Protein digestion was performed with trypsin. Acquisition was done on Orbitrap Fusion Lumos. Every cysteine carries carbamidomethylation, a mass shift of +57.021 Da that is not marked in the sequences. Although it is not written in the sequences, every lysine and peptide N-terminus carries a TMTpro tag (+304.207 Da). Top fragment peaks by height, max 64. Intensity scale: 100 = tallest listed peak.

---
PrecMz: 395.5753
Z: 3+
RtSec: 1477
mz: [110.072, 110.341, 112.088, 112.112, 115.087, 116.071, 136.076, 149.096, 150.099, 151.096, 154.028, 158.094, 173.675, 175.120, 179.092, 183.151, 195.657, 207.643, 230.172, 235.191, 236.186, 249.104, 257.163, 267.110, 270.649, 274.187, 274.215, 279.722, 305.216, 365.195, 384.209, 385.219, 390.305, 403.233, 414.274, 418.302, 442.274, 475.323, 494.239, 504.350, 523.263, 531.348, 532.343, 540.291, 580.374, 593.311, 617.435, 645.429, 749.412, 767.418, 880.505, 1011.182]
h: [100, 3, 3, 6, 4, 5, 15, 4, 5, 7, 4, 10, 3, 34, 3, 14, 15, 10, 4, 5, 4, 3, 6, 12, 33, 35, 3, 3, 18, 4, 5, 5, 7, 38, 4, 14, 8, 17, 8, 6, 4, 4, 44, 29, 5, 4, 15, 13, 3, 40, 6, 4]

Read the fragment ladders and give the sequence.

Precursor at m/z 395.5753 and 3+, hence neutral mass 1183.704 Da.

Start at 19.018 (water plus a proton) and follow the y series from the C-terminus:
y1 175.120: +156.102 = R
y2 274.187: +99.067 = V
y3 403.233: +129.046 = E
y4 540.291: +137.058 = H
y? 767.418: +227.127 = perhaps A + R, or L/I + N, or Q + V (order unknown)
From the last y ion to the whole peptide (MH+): 417.29 = L/I with the terminal +304.21

b series | from N-terminus | start H+ (1.007):
b1 418.302: +417.295 = L/I with the terminal +304.21
b2 475.323: +57.021 = G
b3 532.343: +57.020 = G
b4 645.429: +113.086 = L/I

Matched to IGGLHEVR, 1183.700 Da calc. Note that the steps do not separate L from I.

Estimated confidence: 0.99
Assigned peaks: 110.072 is imm H, 112.088 is imm R-NH3, 158.094 is y1-NH3, 175.120 is y1, 257.163 is y2-NH3, 267.110 is internal-HE, 270.649 is y4 2+, 274.187 is y2, 305.216 is intact tag, 365.195 is internal-GGLH, 384.209 is y7 2+, 385.219 is y3-H2O, 390.305 is a1, 403.233 is y3, 418.302 is b1, 475.323 is b2, 504.350 is a3, 523.263 is y4-NH3, 532.343 is b3, 540.291 is y4, 617.435 is a4, 645.429 is b4, 749.412 is y7-H2O, 767.418 is y7